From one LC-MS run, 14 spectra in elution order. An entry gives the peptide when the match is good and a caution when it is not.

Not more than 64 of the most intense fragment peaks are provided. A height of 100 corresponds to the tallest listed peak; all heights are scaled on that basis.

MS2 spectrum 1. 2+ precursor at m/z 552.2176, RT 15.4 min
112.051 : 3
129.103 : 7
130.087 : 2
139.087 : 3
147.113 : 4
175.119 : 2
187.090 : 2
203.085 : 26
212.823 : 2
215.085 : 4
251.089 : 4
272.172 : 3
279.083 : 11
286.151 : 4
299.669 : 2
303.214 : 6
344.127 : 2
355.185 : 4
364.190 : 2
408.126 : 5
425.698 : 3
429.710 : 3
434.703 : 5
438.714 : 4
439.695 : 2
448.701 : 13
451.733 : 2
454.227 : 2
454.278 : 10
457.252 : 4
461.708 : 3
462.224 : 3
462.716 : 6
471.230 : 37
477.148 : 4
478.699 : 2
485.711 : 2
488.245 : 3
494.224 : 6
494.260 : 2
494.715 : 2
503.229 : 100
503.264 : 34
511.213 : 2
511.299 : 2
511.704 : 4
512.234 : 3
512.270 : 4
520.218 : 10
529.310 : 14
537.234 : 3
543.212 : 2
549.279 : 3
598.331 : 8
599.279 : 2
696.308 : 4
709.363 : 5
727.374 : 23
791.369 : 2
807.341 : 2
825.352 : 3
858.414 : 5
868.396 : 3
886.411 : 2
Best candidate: M[+15.9949]MES[+79.9663]PERK [confident]
Precursor mass error: +1.6 ppm | Source protein: Disks large-associated protein 2 (DLGAP2, Q9P1A6) | Protein's organism: Homo sapiens
Peak annotations: 129.10 (y1-H2O), 130.09 (y1-NH3), 147.11 (y1), 215.09 (b2-CH4SO), 251.09 (a2), 279.08 (b2), 286.15 (internal ER), 299.67 (y5-H3PO4^2+), 303.21 (y2), 344.13 (b3-CH4SO), 364.19 (y6-H3PO4^2+), 408.13 (b3), 429.71 (y7-H3PO4^2+), 477.15 (b4-H3PO4), 478.70 (y7^2+), 503.23 (prec-H3PO4^2+), 511.30 (y4-H2O), 520.22 (prec-CH4SO^2+), 529.31 (y4), 543.21 (prec-H2O^2+), 598.33 (y5-H3PO4), 696.31 (y5), 727.37 (y6-H3PO4), 807.34 (y6-H2O), 825.35 (y6), 858.41 (y7-H3PO4)

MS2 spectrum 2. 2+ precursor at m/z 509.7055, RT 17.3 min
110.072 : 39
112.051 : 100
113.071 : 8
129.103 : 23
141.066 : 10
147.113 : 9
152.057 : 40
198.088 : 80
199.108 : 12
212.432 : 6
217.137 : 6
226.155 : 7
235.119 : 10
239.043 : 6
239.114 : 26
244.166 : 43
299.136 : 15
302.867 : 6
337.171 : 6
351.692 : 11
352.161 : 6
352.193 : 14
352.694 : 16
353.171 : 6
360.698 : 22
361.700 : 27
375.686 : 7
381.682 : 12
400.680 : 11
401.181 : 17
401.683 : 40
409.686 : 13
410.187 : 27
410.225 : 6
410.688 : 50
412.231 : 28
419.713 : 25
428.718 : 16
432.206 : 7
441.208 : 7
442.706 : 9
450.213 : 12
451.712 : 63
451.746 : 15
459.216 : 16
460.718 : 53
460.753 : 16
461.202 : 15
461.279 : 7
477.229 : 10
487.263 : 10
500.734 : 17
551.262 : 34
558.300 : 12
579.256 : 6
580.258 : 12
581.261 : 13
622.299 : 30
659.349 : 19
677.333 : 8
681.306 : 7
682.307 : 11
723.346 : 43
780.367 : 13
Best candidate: S[+79.9663]AGTATQM[+15.9949]R [confident]
Precursor mass error: +1.4 ppm | Source protein: Bcl2-associated agonist of cell death (BAD, Q92934) | Protein's organism: Homo sapiens
Peak annotations: 141.07 (b2-H3PO4), 198.09 (b3-H3PO4), 239.04 (b2), 299.14 (b4-H3PO4), 353.17 (y6-H2O^2+), 381.68 (y7-H2O^2+), 432.21 (y3-H2O), 450.21 (y3), 460.72 (prec-H3PO4^2+), 487.26 (y4-CH4SO), 551.26 (y4), 558.30 (y5-CH4SO), 622.30 (y5), 659.35 (y6-CH4SO), 723.35 (y6), 780.37 (y7)

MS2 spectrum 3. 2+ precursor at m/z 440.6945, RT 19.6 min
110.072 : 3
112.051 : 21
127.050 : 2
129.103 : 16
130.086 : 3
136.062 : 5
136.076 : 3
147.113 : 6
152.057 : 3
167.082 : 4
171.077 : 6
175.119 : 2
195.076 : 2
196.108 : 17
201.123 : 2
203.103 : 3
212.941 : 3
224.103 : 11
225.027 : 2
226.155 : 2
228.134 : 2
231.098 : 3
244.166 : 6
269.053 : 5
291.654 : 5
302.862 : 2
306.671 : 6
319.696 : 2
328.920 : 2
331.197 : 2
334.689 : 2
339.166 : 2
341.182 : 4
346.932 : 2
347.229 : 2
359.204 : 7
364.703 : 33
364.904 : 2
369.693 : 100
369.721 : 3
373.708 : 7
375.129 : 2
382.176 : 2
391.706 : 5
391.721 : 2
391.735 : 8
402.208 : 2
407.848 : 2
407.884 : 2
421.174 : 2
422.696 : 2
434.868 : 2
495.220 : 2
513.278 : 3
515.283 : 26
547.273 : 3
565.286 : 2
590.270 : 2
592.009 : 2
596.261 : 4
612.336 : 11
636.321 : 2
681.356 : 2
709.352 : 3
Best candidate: TS[+79.9663]PPSSPK [probable]
Precursor mass error: +0.6 ppm | Source protein: Choline-phosphate cytidylyltransferase B (PCYT1B, Q9Y5K3) | Protein's organism: Homo sapiens
Peak annotations: 129.10 (y1-H2O), 130.09 (y1-NH3), 147.11 (y1), 171.08 (b2-H3PO4), 226.16 (y2-H2O), 244.17 (y2), 269.05 (b2), 306.67 (y6^2+), 331.20 (y3), 341.18 (y7-H3PO4^2+), 391.71 (prec-H3PO4^2+), 515.28 (y5), 612.34 (y6), 681.36 (y7-H3PO4)

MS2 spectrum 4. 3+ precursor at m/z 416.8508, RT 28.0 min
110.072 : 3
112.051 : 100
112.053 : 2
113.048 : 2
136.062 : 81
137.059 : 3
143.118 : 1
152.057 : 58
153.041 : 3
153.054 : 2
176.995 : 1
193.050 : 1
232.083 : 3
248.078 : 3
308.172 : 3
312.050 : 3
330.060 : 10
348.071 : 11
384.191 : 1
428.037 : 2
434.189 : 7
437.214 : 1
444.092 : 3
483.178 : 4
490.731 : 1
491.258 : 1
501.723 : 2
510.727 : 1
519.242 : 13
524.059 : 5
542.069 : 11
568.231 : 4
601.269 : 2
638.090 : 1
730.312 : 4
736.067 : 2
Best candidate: LGIHEDS[+79.9663]QNR [probable]
Precursor mass error: +0.8 ppm | Source protein: Heat shock protein HSP 90-alpha (HSP90AA1, P07900) | Protein's organism: Homo sapiens
Peak annotations: 110.07 (imm H), 143.12 (a2), 384.19 (prec-H3PO4^3+), 434.19 (y7-H3PO4^2+), 483.18 (y7^2+), 490.73 (y8-H3PO4^2+), 519.24 (y9-H3PO4^2+), 568.23 (y9^2+), 601.27 (y5-H3PO4), 730.31 (y6-H3PO4)

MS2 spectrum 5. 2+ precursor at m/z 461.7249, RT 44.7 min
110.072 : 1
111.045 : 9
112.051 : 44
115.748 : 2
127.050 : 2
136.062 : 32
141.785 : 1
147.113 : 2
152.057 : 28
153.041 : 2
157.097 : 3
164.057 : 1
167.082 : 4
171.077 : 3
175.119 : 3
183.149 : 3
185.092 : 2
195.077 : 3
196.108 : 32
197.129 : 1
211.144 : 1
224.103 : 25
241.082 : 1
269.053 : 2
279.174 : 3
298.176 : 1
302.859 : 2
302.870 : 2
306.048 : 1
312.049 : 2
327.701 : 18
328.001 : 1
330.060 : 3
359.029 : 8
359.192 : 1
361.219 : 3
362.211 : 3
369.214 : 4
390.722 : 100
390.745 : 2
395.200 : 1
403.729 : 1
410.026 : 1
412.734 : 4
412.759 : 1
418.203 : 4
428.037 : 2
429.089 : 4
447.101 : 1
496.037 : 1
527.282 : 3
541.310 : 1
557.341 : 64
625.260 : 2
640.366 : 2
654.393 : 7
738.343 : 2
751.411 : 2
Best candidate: TS[+79.9663]PPVSVR [probable]
Precursor mass error: +3.4 ppm | Source protein: Syntaphilin (SNPH, O15079) | Protein's organism: Homo sapiens
Peak annotations: 171.08 (b2-H3PO4), 175.12 (y1), 269.05 (b2), 279.17 (y5^2+), 327.70 (y6^2+), 361.22 (y3), 362.21 (y7-H3PO4^2+), 412.73 (prec-H3PO4^2+), 557.34 (y5), 654.39 (y6)

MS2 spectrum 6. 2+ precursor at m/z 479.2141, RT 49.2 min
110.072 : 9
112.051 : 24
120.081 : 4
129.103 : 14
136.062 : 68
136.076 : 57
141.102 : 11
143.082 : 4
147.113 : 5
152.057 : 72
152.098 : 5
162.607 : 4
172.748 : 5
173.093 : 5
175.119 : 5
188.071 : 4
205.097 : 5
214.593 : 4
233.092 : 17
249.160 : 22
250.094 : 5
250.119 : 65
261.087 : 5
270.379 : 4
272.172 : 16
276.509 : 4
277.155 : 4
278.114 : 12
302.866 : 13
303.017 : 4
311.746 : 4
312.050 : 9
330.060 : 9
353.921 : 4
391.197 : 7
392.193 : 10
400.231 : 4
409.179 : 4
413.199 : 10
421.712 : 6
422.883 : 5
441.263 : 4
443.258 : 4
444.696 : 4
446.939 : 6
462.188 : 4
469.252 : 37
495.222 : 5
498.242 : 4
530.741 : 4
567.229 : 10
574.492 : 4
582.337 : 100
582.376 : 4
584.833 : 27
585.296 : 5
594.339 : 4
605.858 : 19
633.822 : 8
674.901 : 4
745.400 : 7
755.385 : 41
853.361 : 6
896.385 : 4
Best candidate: NYLS[+79.9663]QPR [confident]
Precursor mass error: +2.0 ppm | Source protein: V-type proton ATPase subunit B, brain isoform (ATP6V1B2, P21281) | Protein's organism: Homo sapiens
Peak annotations: 136.08 (imm Y), 175.12 (y1), 250.12 (a2), 261.09 (b2-NH3), 272.17 (y2), 278.11 (b2), 391.20 (b3), 400.23 (y3), 469.25 (y4-H3PO4), 567.23 (y4), 582.34 (y5-H3PO4), 745.40 (y6-H3PO4)

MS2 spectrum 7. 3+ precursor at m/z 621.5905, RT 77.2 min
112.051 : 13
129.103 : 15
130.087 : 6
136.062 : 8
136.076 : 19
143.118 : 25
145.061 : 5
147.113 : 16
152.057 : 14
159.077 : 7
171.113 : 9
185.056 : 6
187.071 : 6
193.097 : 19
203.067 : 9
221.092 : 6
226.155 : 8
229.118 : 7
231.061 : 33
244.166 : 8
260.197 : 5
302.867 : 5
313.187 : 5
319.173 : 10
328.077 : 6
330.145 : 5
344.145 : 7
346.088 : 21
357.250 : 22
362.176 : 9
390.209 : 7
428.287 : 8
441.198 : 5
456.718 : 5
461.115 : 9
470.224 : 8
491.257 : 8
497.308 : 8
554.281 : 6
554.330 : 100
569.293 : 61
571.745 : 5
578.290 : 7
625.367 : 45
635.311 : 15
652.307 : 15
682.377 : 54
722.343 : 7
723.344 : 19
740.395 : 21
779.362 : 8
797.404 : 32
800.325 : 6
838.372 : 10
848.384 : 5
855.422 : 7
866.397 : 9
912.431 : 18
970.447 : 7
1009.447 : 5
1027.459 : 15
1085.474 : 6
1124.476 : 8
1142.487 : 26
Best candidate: GYYS[+79.9663]PYSVSGSGSTAGSR [likely]; else GYYSPYS[+79.9663]VSGSGSTAGSR [unlikely]
Source protein: Plectin (PLEC, Q15149) | Protein's organism: Homo sapiens
Peak annotations (best match): 136.08 (imm Y), 193.10 (a2), 221.09 (b2), 319.17 (y3), 390.21 (y4), 491.26 (y5), 578.29 (y6), 635.31 (y7), 722.34 (y8), 779.36 (y9), 800.33 (b7-H3PO4), 848.38 (y10-H2O), 866.40 (y10)

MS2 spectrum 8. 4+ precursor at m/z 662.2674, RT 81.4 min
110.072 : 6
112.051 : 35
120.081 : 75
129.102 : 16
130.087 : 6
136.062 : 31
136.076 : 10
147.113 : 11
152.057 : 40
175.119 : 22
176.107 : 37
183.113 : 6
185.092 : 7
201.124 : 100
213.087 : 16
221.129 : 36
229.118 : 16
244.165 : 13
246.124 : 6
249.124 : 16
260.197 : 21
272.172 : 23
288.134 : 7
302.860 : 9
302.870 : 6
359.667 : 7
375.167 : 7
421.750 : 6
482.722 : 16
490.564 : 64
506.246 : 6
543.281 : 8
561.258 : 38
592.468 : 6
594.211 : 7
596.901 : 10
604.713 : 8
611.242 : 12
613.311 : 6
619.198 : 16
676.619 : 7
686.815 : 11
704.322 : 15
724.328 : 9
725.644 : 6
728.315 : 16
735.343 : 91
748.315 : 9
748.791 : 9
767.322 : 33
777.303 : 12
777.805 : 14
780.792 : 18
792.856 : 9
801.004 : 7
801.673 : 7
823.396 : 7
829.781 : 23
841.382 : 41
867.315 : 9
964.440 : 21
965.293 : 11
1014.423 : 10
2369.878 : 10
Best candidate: FTGS[+79.9663]FDDDPDPHRDPYGEEVDR [probable]
Precursor mass error: +2.3 ppm | Source protein: Protein transport protein Sec16A (SEC16A, O15027) | Protein's organism: Homo sapiens
Peak annotations: 110.07 (imm H), 120.08 (imm F), 136.08 (imm Y), 175.12 (y1), 185.09 (internal DP-CO), 201.12 (internal EV-CO), 213.09 (internal DP), 221.13 (a2), 229.12 (internal EV), 249.12 (b2), 288.13 (b3-H2O), 375.17 (b4-H3PO4), 482.72 (y8^2+), 490.56 (y12^3+), 506.25 (internal DPHR), 561.26 (y14^3+), 686.82 (y11^2+), 704.32 (y6), 735.34 (y12^2+), 792.86 (y13^2+), 841.38 (y14^2+), 867.32 (b8-H3PO4), 964.44 (y8), 965.29 (b8)

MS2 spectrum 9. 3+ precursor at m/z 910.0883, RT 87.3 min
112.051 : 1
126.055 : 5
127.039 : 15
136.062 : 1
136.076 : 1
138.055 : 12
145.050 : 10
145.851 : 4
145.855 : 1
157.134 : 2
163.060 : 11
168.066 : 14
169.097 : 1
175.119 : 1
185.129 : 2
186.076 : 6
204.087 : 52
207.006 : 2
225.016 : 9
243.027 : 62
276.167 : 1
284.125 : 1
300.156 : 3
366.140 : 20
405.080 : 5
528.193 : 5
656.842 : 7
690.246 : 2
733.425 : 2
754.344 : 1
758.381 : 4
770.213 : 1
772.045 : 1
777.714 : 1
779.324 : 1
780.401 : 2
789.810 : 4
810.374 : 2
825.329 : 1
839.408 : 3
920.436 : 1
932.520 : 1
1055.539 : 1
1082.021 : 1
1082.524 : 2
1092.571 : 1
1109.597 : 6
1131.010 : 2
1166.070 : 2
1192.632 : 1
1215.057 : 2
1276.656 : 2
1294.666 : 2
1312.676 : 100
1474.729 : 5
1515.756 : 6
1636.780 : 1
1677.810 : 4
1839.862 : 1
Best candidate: ALDPAPLARPS[+79.9663]PAGSAQTS[+79.9663]PELEHR [unlikely]; else ALDPAPLARPSPAGS[+79.9663]AQTS[+79.9663]PELEHR [unlikely]; else ALDPAPLARPS[+79.9663]PAGS[+79.9663]AQTSPELEHR [unlikely]; else ALDPAPLARPSPAGSAQT[+79.9663]S[+79.9663]PELEHR [unlikely]
Peak annotations (best match): 157.13 (a2), 175.12 (y1), 185.13 (b2), 300.16 (b3), 780.40 (y6), 810.37 (y22^3+), 1082.02 (y20-H3PO4^2+), 1082.52 (y20-H3PO4^2+ M+1), 1131.01 (y20^2+), 1166.07 (y22-H3PO4^2+), 1215.06 (y22^2+)

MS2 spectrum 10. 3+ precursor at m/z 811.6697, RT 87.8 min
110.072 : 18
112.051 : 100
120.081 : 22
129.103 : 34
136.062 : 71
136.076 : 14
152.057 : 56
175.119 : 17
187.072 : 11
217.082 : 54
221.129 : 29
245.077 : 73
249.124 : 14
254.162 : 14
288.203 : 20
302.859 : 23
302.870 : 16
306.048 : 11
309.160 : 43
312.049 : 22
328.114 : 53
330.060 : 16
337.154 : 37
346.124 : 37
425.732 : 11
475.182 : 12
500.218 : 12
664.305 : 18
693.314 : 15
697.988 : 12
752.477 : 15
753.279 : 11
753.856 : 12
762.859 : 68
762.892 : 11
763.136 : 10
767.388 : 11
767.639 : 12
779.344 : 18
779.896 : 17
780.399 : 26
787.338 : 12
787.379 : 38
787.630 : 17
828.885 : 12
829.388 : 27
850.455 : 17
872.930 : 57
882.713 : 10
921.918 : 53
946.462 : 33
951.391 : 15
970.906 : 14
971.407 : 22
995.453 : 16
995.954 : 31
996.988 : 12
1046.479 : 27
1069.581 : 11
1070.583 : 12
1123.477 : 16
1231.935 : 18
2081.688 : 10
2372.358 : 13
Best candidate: DETFGEY[+79.9663]SDSDEKPLKGS[+79.9663]LR [possible]; else DETFGEYS[+79.9663]DSDEKPLKGS[+79.9663]LR [unlikely]; else DETFGEYSDS[+79.9663]DEKPLKGS[+79.9663]LR [unlikely]
Source protein: Neural cell adhesion molecule L1-like protein (CHL1, O00533) | Protein's organism: Homo sapiens
Peak annotations (best match): 120.08 (imm F), 136.08 (imm Y), 175.12 (y1), 217.08 (a2), 245.08 (b2), 288.20 (y2), 328.11 (b3-H2O), 346.12 (b3), 425.73 (y7^2+), 475.18 (b4-H2O), 752.48 (y7-H3PO4), 828.89 (y14-H3PO4^2+), 850.46 (y7), 921.92 (y16-H3PO4^2+), 970.91 (y16^2+), 971.41 (y16^2+ M+1), 995.45 (y17-H3PO4^2+), 995.95 (y17-H3PO4^2+ M+1)

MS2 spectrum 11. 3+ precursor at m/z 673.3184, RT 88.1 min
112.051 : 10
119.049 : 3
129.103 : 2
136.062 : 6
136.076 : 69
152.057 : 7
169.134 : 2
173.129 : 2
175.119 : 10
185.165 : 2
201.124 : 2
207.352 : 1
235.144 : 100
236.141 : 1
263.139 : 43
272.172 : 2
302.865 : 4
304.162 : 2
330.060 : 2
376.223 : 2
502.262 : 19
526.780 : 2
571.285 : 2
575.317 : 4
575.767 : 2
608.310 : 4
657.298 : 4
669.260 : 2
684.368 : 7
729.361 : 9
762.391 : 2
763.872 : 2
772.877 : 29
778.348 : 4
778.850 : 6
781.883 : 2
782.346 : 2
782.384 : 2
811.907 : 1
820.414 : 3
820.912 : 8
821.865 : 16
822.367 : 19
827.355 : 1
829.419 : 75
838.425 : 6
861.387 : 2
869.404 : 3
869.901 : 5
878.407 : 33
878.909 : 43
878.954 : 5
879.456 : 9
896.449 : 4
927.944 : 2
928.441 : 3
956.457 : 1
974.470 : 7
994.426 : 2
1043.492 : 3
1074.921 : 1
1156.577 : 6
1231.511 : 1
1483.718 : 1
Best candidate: YVLSNQYRPDIS[+79.9663]PTER [confident]
Precursor mass error: +1.4 ppm | Source protein: Afadin (AFDN, P55196) | Protein's organism: Homo sapiens
Peak annotations: 136.08 (imm Y), 173.13 (internal LS-CO), 175.12 (y1), 201.12 (internal LS), 235.14 (a2), 263.14 (b2), 304.16 (y2), 376.22 (b3), 502.26 (y4), 526.78 (y9-H3PO4^2+), 571.29 (y5-H3PO4), 575.77 (y9^2+), 608.31 (y10-H3PO4^2+), 657.30 (y10^2+), 669.26 (y5), 684.37 (y6-H3PO4), 729.36 (y12-H3PO4^2+), 772.88 (y13-H3PO4^2+), 778.35 (y12^2+), 778.85 (y12^2+ M+1), 782.35 (y6), 821.87 (y13^2+), 822.37 (y13^2+ M+1), 829.42 (y14-H3PO4^2+), 869.40 (y14-H2O^2+), 869.90 (y14-NH3^2+), 878.41 (y14^2+), 878.91 (y14^2+ M+1), 878.95 (y15-H3PO4^2+), 879.46 (y15-H3PO4^2+ M+1), 896.45 (y8-H3PO4), 927.94 (y15^2+), 928.44 (y15^2+ M+1), 994.43 (y8)

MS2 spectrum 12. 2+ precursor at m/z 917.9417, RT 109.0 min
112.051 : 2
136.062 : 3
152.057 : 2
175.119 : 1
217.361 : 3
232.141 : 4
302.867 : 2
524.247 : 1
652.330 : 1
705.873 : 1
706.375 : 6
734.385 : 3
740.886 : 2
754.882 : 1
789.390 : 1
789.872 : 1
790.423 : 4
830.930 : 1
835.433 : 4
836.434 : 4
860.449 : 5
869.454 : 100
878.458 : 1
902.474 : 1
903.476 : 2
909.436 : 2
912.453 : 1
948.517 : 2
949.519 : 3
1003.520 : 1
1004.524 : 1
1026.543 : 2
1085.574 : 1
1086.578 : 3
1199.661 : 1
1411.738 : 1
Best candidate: SAVS[+79.9663]PDLHITPIYEGR [possible]; else S[+79.9663]AVSPDLHITPIYEGR [possible]
Source protein: Plakophilin-4 (PKP4, Q99569) | Protein's organism: Homo sapiens
Peak annotations (best match): 175.12 (y1), 232.14 (y2), 524.25 (y4), 652.33 (b7-H3PO4), 705.87 (y12^2+), 734.39 (y6), 789.39 (b8-H3PO4), 835.43 (y7), 836.43 (y7 M+1), 902.47 (b9-H3PO4), 903.48 (b9-H3PO4 M+1), 909.44 (prec-NH3^2+), 948.52 (y8), 949.52 (y8 M+1), 1003.52 (b10-H3PO4), 1004.52 (b10-H3PO4 M+1), 1085.57 (y9)

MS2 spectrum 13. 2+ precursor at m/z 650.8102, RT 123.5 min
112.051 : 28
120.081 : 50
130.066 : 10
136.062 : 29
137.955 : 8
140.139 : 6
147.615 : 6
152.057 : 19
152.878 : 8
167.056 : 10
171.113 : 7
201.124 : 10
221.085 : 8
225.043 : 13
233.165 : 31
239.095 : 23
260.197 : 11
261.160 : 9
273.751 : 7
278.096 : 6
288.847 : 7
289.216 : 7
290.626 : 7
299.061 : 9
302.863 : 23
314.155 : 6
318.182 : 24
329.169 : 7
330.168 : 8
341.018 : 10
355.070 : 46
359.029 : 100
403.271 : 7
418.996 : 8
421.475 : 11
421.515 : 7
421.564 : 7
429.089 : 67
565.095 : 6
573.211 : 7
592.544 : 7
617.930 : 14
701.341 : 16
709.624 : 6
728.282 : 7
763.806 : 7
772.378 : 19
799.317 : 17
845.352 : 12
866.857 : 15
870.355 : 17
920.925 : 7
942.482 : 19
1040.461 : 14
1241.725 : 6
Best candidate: FLGLAAMAS[+79.9663]PSR [likely]; else FLGLAAMASPS[+79.9663]R [unlikely]
Source protein: E3 ubiquitin-protein ligase HECW1 (HECW1, Q76N89) | Protein's organism: Homo sapiens
Peak annotations (best match): 120.08 (imm F), 233.17 (a2), 261.16 (b2), 318.18 (b3), 701.34 (y7-H3PO4), 728.28 (y6), 772.38 (y8-H3PO4), 799.32 (y7), 870.36 (y8), 942.48 (y10-H3PO4), 1040.46 (y10)

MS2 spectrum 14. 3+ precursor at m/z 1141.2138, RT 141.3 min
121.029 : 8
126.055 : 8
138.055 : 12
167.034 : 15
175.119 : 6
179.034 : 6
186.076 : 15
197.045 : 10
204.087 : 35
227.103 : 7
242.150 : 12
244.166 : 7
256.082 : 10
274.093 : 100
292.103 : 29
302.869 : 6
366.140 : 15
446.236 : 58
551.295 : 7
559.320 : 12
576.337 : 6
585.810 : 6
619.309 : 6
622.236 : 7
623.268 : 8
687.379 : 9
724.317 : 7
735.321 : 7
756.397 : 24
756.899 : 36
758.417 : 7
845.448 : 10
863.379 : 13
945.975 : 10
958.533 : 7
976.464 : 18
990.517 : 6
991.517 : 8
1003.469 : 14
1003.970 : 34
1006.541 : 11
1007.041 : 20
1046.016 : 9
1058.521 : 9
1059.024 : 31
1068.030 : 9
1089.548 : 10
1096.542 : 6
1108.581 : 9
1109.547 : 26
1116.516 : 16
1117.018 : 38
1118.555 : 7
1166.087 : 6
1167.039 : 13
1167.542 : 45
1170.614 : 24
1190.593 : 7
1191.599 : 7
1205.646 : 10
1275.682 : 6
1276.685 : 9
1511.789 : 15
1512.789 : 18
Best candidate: LQYDVEDIITPEPETS[+79.9663]PPFPDLSAQLPSSR [probable]; else LQYDVEDIITPEPET[+79.9663]SPPFPDLSAQLPSSR [unlikely]
Precursor mass error: +5.3 ppm | Source protein: Syntaxin-binding protein 5-like (STXBP5L, Q9Y2K9) | Protein's organism: Homo sapiens
Peak annotations (best match): 175.12 (y1), 242.15 (b2), 446.24 (y4), 559.32 (y5), 585.81 (y11^2+), 619.31 (b5), 687.38 (y6), 756.40 (y14^2+), 756.90 (y14^2+ M+1), 758.42 (y7), 845.45 (y8), 863.38 (b7), 958.53 (y9), 976.46 (b8), 1003.47 (y18^2+), 1089.55 (b9), 1116.52 (y20^2+), 1117.02 (y20^2+ M+1), 1167.04 (y21^2+), 1170.61 (y11), 1190.59 (b10), 1191.60 (b10 M+1), 1511.79 (y14), 1512.79 (y14 M+1)

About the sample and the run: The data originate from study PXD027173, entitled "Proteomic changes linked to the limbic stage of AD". Species of origin: Homo sapiens. Postmortem brain regions affected in the limbic stage of Alzheimer's disease (Braak III-IV) were compared with control brains by global proteomics, acetylation stoichiometry and phosphoproteomics. The regions are total hippocampus, CA1, entorhinal cortex and perirhinal cortex. Only 7 runs are deposited here, all from Alzheimer's disease tissue, mostly phosphoproteome runs. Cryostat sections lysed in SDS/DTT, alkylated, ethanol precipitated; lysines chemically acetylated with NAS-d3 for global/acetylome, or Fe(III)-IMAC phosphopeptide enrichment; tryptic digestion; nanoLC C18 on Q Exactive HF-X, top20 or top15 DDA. The sample: material: brain tissue, entorhinal cortex; clinical group: Alzheimer's disease (Braak stage III-IV); extract: Fe(III)-IMAC phosphopeptide enrichment. The enzyme used for digestion was trypsin. Note that fragmentation was by HCD.